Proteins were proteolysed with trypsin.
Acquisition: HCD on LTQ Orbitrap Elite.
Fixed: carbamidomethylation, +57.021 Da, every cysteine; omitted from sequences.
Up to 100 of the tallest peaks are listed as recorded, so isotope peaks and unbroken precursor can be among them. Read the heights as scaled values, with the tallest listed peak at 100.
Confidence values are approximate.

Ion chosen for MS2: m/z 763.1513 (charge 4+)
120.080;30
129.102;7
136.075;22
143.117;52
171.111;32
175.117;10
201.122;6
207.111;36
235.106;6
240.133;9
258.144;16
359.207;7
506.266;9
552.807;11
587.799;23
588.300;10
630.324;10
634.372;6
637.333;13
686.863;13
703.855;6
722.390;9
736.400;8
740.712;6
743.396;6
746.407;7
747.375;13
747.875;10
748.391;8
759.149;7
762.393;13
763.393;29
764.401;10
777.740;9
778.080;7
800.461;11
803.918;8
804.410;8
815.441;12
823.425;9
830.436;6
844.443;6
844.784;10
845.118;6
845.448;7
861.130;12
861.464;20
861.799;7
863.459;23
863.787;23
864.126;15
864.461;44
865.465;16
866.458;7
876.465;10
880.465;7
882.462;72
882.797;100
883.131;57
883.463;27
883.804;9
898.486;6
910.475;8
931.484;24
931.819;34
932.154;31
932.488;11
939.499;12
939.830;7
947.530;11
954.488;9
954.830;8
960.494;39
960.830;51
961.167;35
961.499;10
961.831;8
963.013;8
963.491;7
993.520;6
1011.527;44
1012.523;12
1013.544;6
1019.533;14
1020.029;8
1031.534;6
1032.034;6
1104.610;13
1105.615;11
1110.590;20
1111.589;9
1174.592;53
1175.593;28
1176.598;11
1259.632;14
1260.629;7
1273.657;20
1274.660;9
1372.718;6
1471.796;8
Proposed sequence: GLSFGGSLIRPEATGYGLVYFTEAM(+15.99)LKR (0.99)
Mods: oxidation on M25
Chemical formula: C139H217N35O40S
Intensity explained: 75%
Backbone bonds with an ion: 16 of 27
Precursor neutral mass: 3048.576 Da
Order taken from the database: G1-L2, I9-R10, P11-G15, G17-L18, T22-E23, A24-K27
Identified fragments: 120.080 is immonium F; 136.075 is immonium Y; 143.117 is a2; 171.111 is b2; 175.117 is y1; 201.122 is internal-LS; 207.111 is internal-SF-28; 235.106 is internal-SF; 240.133 is b3-18; 258.144 is b3; 506.266 is y8^2; 587.799 is y9^2; 588.300 is y9^2 M+1; 634.372 is y5; 637.333 is y10^2; 722.390 is b15^2; 777.740 is y20^3; 778.080 is y20^3 M+1; 800.461 is y7-64; 803.918 is b16^2; 815.441 is y21^3; 823.425 is b17-18^2; 844.443 is y22^3; 844.784 is y22^3 M+1; 845.118 is y22^3 M+2; 845.448 is y22^3 M+3; 863.459 is y23^3; 863.787 is y23^3 M+1; 864.126 is y23^3 M+2; 864.461 is y7; 865.465 is y7 M+1; 880.465 is b18-17^2; 882.462 is y24^3; 882.797 is y24^3 M+1; 883.131 is y24^3 M+2; 883.463 is y24^3 M+3; 931.484 is y25^3; 931.819 is y25^3 M+1; 932.154 is y25^3 M+2; 932.488 is y25^3 M+3; 947.530 is y8-64; 960.494 is y26^3; 960.830 is y26^3 M+1; 961.167 is y26^3 M+2; 961.499 is y26^3 M+3; 993.520 is y8-18; 1011.527 is y8; 1012.523 is y8 M+1; 1031.534 is y18^2; 1032.034 is y18^2 M+1; 1110.590 is y9-64; 1111.589 is y9-64 M+1; 1174.592 is y9; 1175.593 is y9 M+1; 1176.598 is y9 M+2; 1273.657 is y10; 1274.660 is y10 M+1